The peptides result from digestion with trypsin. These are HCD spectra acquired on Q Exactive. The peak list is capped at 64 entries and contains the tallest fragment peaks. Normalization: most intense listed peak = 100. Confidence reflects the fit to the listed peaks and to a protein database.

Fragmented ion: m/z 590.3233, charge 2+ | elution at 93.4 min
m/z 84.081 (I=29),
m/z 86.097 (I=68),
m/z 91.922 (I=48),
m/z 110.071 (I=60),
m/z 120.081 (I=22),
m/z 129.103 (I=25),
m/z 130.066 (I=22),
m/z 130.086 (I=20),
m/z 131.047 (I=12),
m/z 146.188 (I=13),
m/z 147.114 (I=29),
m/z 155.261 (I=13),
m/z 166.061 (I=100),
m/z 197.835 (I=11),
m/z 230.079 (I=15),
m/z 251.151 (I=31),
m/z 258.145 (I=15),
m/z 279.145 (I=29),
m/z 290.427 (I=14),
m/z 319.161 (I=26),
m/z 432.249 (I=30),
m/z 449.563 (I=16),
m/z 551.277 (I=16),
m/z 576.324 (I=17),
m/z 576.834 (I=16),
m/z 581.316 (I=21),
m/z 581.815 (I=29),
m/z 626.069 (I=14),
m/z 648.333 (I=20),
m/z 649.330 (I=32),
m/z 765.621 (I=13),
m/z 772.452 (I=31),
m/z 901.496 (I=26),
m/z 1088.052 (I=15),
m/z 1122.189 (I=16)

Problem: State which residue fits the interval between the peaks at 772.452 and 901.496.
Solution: Between the peaks lies a gap of 129.044, matching glutamate (E), for which the residue mass is 129.043.

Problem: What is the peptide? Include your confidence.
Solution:
1. (+27.99)-HIEIQVLGDK, probability 0.90

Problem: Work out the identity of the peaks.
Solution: 166.061 b1 | 86.097 immonium L/I | 110.071 immonium H | 649.330 b5 | 772.452 y7 | 251.151 a2 | 432.249 y4 | 147.114 y1 | 279.145 b2 | 84.081 immonium K-17 | 581.815 prec-17^2 | 319.161 y3 | 901.496 y8 | 129.103 y1-18 | 581.316 prec-18^2 | 130.086 y1-17

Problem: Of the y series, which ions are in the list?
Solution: y1, y3, y4, y7 and y8.

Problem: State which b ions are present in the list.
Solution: b1, b2 and b5.

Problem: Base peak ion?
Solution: m/z 166.061 is identified as b1, representing the first residue (H), charge 1+.

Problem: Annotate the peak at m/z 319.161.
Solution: The peak at m/z 319.161 belongs to y3, i.e. the last 3 residues (GDK), charge 1+.